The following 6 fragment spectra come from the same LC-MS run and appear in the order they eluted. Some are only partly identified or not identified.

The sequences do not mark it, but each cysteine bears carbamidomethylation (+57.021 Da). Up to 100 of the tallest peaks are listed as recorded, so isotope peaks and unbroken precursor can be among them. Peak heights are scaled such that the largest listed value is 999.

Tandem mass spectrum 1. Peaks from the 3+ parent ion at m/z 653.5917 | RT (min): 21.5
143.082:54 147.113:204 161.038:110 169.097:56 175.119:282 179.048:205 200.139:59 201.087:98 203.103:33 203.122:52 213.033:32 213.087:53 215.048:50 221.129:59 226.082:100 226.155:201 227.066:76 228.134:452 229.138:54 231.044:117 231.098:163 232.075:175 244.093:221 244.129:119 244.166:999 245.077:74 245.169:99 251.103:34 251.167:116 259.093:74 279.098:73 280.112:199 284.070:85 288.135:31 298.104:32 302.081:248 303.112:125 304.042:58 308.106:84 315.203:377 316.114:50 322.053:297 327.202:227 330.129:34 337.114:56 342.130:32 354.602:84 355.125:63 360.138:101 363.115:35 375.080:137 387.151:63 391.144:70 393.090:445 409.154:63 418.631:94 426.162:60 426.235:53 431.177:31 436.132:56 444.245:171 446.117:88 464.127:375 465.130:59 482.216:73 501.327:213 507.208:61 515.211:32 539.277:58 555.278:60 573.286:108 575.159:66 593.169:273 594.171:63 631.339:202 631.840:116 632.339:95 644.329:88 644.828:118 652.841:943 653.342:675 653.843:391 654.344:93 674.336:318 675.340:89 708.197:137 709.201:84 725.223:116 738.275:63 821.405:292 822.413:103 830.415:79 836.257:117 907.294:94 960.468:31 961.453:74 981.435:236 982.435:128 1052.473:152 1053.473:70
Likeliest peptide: not identified

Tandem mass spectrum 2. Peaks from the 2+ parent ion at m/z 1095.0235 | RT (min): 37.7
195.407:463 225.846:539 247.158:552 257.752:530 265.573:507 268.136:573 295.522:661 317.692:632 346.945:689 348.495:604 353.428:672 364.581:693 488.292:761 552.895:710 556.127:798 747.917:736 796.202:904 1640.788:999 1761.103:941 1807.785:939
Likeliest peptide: unknown

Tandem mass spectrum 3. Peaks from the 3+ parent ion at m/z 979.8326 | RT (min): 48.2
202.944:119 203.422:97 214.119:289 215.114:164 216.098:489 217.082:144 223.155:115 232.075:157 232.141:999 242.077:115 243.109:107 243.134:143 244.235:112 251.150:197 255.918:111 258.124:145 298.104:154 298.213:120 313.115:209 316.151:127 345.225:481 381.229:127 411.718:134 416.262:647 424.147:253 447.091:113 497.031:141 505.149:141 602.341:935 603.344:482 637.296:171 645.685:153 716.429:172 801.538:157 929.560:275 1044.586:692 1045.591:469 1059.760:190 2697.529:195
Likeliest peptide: EADGSLTLHLENGQSQNVDTLIWAIGR
Posterior probability: 0.60
Fragment matches:
214.12  int(NV)
215.11  y2-NH3
216.10  int(QS)
217.08  int(DT)
223.16  int(LH-CO)
232.14  y2
243.11  int(QN)
243.13  int(LE)
251.15  int(LH)
258.12  int(WA)
298.10  b3-H2O
316.15  int(VDT)
345.23  y3
416.26  y4
602.34  y5
603.34  y5 isotope
929.56  y8
1044.59  y9
1045.59  y9 isotope

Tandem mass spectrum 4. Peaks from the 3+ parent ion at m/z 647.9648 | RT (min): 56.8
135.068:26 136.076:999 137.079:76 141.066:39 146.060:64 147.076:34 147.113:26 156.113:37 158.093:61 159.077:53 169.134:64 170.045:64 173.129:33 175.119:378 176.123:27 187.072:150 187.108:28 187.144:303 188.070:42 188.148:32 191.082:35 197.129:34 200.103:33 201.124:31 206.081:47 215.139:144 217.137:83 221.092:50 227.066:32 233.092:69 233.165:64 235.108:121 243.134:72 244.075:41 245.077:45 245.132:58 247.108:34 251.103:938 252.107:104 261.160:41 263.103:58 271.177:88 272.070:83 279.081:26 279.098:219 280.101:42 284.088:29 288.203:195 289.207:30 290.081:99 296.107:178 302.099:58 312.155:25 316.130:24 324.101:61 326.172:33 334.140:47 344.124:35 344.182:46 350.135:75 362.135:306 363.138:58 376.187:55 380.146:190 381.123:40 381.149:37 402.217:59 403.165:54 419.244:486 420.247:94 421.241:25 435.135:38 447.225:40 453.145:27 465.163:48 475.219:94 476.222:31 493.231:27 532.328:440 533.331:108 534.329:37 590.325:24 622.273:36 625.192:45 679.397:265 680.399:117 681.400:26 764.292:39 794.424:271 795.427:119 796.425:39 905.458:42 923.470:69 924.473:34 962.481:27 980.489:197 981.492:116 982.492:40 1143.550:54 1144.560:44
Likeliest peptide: no reliable match

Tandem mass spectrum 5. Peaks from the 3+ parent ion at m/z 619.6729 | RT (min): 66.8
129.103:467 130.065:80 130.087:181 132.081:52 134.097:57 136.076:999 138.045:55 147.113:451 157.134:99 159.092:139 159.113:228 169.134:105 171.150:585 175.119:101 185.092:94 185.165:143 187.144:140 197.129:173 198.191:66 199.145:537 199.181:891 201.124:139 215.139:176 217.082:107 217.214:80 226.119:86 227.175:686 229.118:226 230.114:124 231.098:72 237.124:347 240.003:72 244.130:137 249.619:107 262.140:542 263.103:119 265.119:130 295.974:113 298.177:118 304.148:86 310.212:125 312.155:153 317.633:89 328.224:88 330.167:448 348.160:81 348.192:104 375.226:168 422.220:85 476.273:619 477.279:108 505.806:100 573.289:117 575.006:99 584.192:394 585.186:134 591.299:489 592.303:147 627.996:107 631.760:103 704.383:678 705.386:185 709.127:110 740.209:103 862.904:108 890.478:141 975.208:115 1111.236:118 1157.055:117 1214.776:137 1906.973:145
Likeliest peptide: LLLTTYFDSVLDTLDK
Posterior probability: 0.85
Chemical formula: C86H137N17O28
Calculated monoisotopic mass: 1855.9819 Da
Protein's organism: Vibrio anguillarum
Fragment matches:
129.10  y1-H2O
130.09  y1-NH3
136.08  Imm-Y
147.11  y1
187.14  int(LT-CO)
197.13  int(LT-H2O)
199.18  a2
201.12  int(LD-CO)
215.14  int(LT)
217.08  int(DT)
227.18  b2
229.12  int(LD)
237.12  int(TY-CO)
244.13  y2-H2O
262.14  y2
263.10  int(FD)
265.12  int(TY)
310.21  int(LLT-H2O)
312.16  int(LDT-H2O)
328.22  int(LLT)
330.17  int(LDT)
375.23  y3
476.27  y4
477.28  y4 isotope
573.29  y5-H2O
591.30  y5
592.30  y5 isotope
704.38  y6
705.39  y6 isotope
890.48  y8

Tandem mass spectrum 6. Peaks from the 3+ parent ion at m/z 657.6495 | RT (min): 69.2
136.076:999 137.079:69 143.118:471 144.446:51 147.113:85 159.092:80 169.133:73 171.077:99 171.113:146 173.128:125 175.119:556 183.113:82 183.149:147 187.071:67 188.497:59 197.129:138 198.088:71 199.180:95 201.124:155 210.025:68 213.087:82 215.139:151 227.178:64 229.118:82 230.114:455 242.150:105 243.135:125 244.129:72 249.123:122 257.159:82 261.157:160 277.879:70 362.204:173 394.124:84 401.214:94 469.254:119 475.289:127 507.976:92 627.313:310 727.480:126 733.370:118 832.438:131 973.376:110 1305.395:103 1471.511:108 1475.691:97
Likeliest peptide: GLYDDFADELVEELTNK
Posterior probability: 0.90
Chemical formula: C87H131N19O33
Calculated monoisotopic mass: 1969.9157 Da
Protein's organism: Vibrio anguillarum
Fragment matches:
136.08  Imm-Y
137.08  Imm-Y isotope
143.12  a2
147.11  y1
171.11  b2
244.13  y2-NH3
261.16  y2
362.20  y3
394.12  int(YDD)
475.29  y4
733.37  y6
832.44  y7

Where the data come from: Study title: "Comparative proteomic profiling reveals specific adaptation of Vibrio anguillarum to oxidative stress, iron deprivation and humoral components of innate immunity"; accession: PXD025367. The sample was taken from Vibrio anguillarum. Digested with trypsin. The fragmentation method was HCD, and the measurements were made on Q Exactive.